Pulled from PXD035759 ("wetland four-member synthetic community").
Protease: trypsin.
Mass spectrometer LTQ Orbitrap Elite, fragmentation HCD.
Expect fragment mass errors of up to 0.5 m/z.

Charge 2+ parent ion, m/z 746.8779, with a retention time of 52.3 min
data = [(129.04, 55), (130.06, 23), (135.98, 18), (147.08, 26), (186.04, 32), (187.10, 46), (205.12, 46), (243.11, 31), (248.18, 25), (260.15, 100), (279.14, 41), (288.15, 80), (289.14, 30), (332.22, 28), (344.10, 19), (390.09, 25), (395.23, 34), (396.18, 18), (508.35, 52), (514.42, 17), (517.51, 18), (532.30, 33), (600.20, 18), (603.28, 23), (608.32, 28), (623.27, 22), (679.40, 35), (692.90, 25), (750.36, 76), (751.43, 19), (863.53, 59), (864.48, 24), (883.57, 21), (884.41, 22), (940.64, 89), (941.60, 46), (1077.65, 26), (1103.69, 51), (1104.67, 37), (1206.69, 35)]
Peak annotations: y8 = 940.64, y1-18 = 129.04, y4 = 508.35, y9 = 1103.69, b2-18 = 187.10, b2 = 205.12, y8+i = 941.60, y9+i = 1104.67, y3 = 395.23, y1 = 147.08, y2 = 248.18, b4 = 390.09, y5 = 623.27, y7 = 883.57, imm Y = 135.98
Match: FGGQYGFLDLFTK
Chance of being right: 99%
Theoretical neutral mass: 1491.7398 Da
Error: +1.0 ppm
Backbone bonds with an ion: 9 of 12
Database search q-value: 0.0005
Protein: Endoglucanase F (celCCF, P37698)
Protein's organism: Ruminiclostridium cellulolyticum